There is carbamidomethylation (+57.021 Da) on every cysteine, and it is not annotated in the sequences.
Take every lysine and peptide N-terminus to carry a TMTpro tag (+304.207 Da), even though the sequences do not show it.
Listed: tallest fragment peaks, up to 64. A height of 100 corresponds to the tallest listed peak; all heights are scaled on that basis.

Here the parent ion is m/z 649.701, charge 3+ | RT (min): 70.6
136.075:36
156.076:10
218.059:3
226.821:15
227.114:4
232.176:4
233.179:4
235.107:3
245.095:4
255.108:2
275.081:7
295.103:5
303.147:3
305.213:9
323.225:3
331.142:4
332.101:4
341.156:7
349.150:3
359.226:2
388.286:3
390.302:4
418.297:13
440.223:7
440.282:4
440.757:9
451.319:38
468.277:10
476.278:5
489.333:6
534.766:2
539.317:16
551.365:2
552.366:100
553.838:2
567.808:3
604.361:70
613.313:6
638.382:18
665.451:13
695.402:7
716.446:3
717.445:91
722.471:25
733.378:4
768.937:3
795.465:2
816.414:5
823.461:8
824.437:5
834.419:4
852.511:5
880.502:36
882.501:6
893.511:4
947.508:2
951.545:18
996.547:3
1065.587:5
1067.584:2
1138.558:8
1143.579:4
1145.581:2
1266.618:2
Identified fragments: y2 (552.37), b4 (717.45), b3 (604.36), y1 (451.32), imm Y (136.08), b5 (880.50), y4 (722.47), b6 (951.55), b1 (418.30), y3 (665.45), tag ion (305.21), internal-NC (275.08), b2 (489.33), y5 (882.50), b7 (1065.59), a5 (852.51), internal-CGI (331.14), internal-NCG (332.10), a1 (390.30), internal-CG (218.06), y6 (996.55), internal-YAN (349.15), internal-YA (235.11), y7 (1067.58)
Proposed sequence: IADIYANCGITK
Probability correct: 0.99
Chemical formula: C74[13C]14H145N17[15N]4O25S | Monoisotopic mass: 1946.0792 Da | Share of listed intensity explained: 70% | Backbone bonds with an ion: 11 of 11 | Neutral mass: 1946.081 Da
Probably co-isolated: YAVGQGPM[Oxidation]WVVVNAH, charge 3, m/z 650.01; its peaks: y1 (156.08), y2 (227.11), y3 (341.16), y4 (440.22), b2 (539.32), b3 (638.38), b4 (695.40), b5 (823.46), y7 (824.44)

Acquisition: Protease used: trypsin. Acquired on Orbitrap Fusion Lumos.